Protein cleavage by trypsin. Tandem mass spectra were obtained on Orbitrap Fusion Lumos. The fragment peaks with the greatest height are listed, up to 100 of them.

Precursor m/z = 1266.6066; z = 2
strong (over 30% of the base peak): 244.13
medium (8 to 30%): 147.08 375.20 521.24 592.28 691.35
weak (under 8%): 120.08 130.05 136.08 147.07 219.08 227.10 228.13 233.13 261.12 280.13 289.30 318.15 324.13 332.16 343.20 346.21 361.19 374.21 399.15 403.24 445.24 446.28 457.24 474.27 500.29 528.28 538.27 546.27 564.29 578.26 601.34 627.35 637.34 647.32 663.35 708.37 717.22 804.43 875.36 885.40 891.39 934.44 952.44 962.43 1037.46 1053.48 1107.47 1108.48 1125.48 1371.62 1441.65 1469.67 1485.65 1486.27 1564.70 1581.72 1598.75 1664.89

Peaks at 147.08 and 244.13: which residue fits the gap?
Here the gap is 97.05, a match for proline (P) with its residue mass of 97.05.

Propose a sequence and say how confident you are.
LNFVYADETFNGNIPYLM[Oxidation]AVPQ
Match probability: 0.95

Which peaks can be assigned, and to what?
120.08 is imm(F) | 130.05 is y1-NH3 | 136.08 is imm(Y) | 147.08 is y1 | 219.08 is internal M[Oxidation]A | 227.10 is y2-NH3 | 228.13 is b2 | 233.13 is internal PY-CO | 244.13 is y2 | 261.12 is internal PY | 318.15 is internal M[Oxidation]AV | 332.16 is internal LM[Oxidation]A | 343.20 is y3 | 361.19 is internal NFV | 374.21 is internal IPY | 375.20 is b3 | 446.28 is a4 | 457.24 is b4-NH3 | 474.27 is b4 | 521.24 is internal PYLM[Oxidation] | 592.28 is internal PYLM[Oxidation]A | 637.34 is b5 | 691.35 is b6-NH3 | 708.37 is b6 | 934.44 is b8-H2O | 952.44 is b8 | 1053.48 is b9 | 1371.62 is b12 | 1485.65 is b13 | 1581.72 is b14-NH3 | 1598.75 is b14

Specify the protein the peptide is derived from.
Trypsin (CTM58_04345, A0A2M8TTV5), residues 895 to 916; number of other genes with the same peptide: 13.

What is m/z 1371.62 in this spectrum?
The ion b12 gives the peak at m/z 1371.62; it corresponds to the first 12 residues (LNFVYADETFNG), charge 1+.